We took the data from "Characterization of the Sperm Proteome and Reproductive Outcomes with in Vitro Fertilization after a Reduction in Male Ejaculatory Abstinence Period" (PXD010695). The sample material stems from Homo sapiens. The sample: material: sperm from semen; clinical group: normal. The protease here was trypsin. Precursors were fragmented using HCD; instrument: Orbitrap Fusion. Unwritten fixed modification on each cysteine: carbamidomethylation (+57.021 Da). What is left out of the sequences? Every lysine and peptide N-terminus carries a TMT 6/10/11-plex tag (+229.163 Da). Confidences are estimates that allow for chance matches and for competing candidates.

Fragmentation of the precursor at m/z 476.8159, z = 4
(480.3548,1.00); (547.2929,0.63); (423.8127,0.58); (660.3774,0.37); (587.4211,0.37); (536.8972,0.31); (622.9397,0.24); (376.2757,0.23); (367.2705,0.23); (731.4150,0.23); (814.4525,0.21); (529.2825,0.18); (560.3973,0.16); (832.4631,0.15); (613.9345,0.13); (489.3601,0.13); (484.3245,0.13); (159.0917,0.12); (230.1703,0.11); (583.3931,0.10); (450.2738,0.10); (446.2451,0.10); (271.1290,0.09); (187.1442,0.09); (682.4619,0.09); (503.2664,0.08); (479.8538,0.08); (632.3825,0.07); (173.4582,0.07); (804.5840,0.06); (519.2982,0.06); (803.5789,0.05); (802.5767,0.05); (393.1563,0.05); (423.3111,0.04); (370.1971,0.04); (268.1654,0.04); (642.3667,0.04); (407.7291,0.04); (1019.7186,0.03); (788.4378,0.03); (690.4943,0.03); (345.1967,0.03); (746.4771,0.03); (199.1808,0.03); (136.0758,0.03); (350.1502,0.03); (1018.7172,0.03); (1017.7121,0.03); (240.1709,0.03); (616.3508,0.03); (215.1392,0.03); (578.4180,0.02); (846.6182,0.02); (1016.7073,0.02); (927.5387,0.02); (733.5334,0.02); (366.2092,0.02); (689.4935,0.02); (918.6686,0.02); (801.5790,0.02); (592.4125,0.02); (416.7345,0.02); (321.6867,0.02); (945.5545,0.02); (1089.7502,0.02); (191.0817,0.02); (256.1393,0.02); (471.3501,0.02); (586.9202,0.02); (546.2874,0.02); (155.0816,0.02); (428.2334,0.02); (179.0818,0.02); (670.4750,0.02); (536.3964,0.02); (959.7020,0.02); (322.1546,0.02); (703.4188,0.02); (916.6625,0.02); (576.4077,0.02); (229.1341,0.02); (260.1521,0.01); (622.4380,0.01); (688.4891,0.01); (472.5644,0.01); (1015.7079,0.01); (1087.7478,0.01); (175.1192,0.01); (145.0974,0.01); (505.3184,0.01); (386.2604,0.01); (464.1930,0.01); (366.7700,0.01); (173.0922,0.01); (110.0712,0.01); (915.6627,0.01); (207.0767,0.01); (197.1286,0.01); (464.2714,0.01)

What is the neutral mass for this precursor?
1903.234 Da [(m/z − 1.00728) × 4].

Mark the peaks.
376.2757 y1 | 733.5334 y2 | 367.2705 y2++ | 846.6182 y3 | 423.8127 y3++ | 959.7020 y4 | 480.3548 y4++ | 536.8972 y5++ | 587.4211 y6++ | 622.9397 y7++ | 345.1967 b1 | 446.2451 b2 | 547.2929 b3 | 660.3774 b4 | 731.4150 b5 | 832.4631 b6 | 945.5545 b7 | 578.4180 y6-H2O++ | 613.9345 y7-H2O++ | 670.4750 y8-H2O++ | 428.2334 b2-H2O | 529.2825 b3-H2O | 642.3667 b4-H2O | 814.4525 b6-H2O | 927.5387 b7-H2O | 519.2982 a3 | 632.3825 a4 | 703.4188 a5 | 472.5644 precursor-NH3++++ | 145.0974 int AT-CO | 155.0816 int AT-H2O | 173.0922 int AT | 187.1442 int TI-CO | 197.1286 int TI-H2O | 215.1392 int TI | 471.3501 int LK | 230.1703 whole tag

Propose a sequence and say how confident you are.
DTTIATILLKK (firm)

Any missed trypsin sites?
After K10; 1 in total.